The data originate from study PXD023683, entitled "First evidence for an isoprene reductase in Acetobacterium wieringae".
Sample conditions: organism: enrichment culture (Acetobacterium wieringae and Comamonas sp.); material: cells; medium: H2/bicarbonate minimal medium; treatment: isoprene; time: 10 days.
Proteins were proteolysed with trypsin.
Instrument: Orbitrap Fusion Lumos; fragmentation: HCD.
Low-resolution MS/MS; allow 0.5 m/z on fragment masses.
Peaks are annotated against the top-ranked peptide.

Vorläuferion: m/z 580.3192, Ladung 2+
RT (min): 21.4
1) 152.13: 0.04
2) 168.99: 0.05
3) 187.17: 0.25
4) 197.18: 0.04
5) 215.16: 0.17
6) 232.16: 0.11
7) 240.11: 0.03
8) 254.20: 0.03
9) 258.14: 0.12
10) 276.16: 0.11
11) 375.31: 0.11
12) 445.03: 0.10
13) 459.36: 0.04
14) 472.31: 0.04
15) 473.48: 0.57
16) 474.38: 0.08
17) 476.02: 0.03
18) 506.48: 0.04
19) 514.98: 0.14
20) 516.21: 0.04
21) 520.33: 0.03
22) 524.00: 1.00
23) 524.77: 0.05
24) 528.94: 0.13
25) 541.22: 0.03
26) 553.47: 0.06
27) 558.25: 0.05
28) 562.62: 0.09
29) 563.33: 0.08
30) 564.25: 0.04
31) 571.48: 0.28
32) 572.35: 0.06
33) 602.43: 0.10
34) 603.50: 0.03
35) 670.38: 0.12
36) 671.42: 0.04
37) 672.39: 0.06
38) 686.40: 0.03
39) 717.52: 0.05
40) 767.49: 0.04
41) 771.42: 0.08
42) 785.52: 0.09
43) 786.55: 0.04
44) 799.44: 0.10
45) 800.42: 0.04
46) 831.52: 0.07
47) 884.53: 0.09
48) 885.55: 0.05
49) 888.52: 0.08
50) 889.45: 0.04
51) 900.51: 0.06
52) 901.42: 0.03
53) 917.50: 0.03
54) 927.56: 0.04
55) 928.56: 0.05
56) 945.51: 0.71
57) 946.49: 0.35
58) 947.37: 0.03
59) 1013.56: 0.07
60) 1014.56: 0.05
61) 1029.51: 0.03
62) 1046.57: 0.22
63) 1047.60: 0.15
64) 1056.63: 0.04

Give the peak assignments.
* 276.16 = y(2)
* 375.31 = y(3)
* 474.38 = y(4)
* 602.43 = y(5)
* 717.52 = y(6)
* 831.52 = y(7)
* 888.52 = y(8)
* 445.03 = y(8)^2+
* 945.51 = y(9)
* 473.48 = y(9)^2+
* 1046.57 = y(10)
* 524.00 = y(10)^2+
* 215.16 = b(2)
* 558.25 = b(6)
* 686.40 = b(7)
* 785.52 = b(8)
* 884.53 = b(9)
* 1013.56 = b(10)
* 258.14 = y(2)-18
* 927.56 = y(9)-18
* 928.56 = y(9)-17
* 1029.51 = y(10)-17
* 514.98 = y(10)-18^2+
* 197.18 = b(2)-18
* 254.20 = b(3)-18
* 541.22 = b(6)-17
* 767.49 = b(8)-18
* 187.17 = a(2)
* 571.48 = parent-18^2+
* 603.50 = y(5) M+1
* 786.55 = b(8) M+1
* 885.55 = b(9) M+1
* 889.45 = y(8) M+1
* 946.49 = y(9) M+1
* 1014.56 = b(10) M+1
* 1047.60 = y(10) M+1

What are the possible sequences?
LTGGNDKVVEK (confidence 99%)

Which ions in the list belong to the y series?
y2, y3, y4, y5, y6, y7, y8, y9 and y10.

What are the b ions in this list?
b2, b6, b7, b8, b9 and b10.